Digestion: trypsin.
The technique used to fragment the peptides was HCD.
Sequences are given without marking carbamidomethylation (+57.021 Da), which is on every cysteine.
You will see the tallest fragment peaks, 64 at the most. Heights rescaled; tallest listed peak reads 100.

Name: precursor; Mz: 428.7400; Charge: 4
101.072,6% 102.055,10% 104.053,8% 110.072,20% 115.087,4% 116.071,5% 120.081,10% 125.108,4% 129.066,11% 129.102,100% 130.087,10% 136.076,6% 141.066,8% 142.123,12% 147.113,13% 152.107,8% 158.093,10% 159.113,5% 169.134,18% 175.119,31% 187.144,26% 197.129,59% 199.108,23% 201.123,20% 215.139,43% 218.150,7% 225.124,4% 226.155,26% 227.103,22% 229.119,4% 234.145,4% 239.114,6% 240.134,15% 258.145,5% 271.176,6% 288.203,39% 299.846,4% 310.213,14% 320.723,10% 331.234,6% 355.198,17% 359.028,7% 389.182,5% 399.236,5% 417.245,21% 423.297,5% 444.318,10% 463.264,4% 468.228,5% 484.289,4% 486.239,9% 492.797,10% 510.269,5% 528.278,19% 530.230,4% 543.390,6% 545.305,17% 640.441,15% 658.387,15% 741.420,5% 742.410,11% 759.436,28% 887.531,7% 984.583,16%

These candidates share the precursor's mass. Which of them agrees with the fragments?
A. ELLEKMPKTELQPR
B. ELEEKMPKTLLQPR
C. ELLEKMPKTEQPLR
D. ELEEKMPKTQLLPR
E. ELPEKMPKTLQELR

Answer: E, ELPEKMPKTLQELR.

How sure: 99%
Fragment assignments: 215.139 -> a2, 288.203 -> y2, 175.119 -> y1, 759.436 -> y6, 417.245 -> y3, 528.278 -> y4-NH3, 545.305 -> y4, 355.198 -> internal PEK, 984.583 -> y8, 658.387 -> y5, 742.410 -> y6-NH3, 102.055 -> a1, 492.797 -> y8²⁺, 158.093 -> y1-NH3, 486.239 -> internal PEKM, 104.053 -> imm. M, 887.531 -> y7, 101.072 -> imm. Q, 271.176 -> y2-NH3, 399.236 -> y3-H2O, 389.182 -> internal EKM, 741.420 -> y6-H2O, 225.124 -> b2-H2O